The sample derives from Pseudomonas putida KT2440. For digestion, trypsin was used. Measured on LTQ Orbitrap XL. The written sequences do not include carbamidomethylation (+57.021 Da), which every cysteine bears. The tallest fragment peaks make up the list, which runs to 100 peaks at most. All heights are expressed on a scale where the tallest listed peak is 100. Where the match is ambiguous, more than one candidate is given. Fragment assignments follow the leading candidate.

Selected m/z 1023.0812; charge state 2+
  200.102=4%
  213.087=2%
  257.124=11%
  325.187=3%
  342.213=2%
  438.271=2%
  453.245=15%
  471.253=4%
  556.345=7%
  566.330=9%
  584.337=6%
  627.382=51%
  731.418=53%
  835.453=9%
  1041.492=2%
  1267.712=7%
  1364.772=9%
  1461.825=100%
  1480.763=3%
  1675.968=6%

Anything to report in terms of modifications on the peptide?
No reportable modification.

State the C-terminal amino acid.
Arginine, symbol R.

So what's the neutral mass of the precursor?
2044.148 Da, where the mass equals 2 times (m/z − 1.00728).

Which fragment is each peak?
  627.382 y5
  1267.712 y11
  1364.772 y12
  1461.825 y13
  731.418 y13^2
  1675.968 y15
  200.102 b2
  257.124 b3
  471.253 b5
  584.337 b6
  835.453 b9
  453.245 b5-H2O
  566.330 b6-H2O
  556.345 a6
  213.087 internal DP

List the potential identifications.
* AQGITLPPGLEILDPELIR [high, 99%]

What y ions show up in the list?
y5, y11, y12, y13 and y15.

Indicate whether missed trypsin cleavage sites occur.
Missed cleavages: none.